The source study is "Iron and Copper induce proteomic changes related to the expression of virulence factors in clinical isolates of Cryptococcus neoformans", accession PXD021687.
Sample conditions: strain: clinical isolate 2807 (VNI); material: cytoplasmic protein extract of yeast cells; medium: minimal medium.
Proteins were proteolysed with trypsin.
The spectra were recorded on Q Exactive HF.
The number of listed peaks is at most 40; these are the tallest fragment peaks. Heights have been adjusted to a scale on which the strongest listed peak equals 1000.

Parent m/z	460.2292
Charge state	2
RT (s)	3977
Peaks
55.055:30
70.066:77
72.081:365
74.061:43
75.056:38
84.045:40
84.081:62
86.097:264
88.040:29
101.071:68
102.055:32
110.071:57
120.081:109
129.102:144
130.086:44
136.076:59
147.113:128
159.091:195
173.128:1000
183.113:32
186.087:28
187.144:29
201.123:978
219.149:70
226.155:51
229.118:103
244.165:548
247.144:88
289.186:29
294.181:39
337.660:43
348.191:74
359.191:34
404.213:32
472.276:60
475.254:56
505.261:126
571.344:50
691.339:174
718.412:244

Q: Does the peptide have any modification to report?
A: No, none to report.

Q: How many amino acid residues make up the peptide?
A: Peptide length = 8 residues.

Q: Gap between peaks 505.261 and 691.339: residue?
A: Difference 186.078, in line with tryptophan (W) (residue mass 186.079).

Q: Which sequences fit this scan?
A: DLWTDAAK, 99%

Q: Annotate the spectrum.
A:
74.06 → T immonium
84.08 → K-NH3 immonium
86.10 → L/I immonium
88.04 → a1
129.10 → y1-H2O
130.09 → y1-NH3
147.11 → y1
159.09 → W immonium
201.12 → a2
229.12 → b2
289.19 → y3
337.66 → y6-NH3++
404.21 → y4
505.26 → y5
691.34 → y6
Likely also present: TVFVIDPK/2 at m/z 459.77, with y2 244.17, b3 348.19, y3 359.19, y4 472.28, y5 571.34, y6 718.41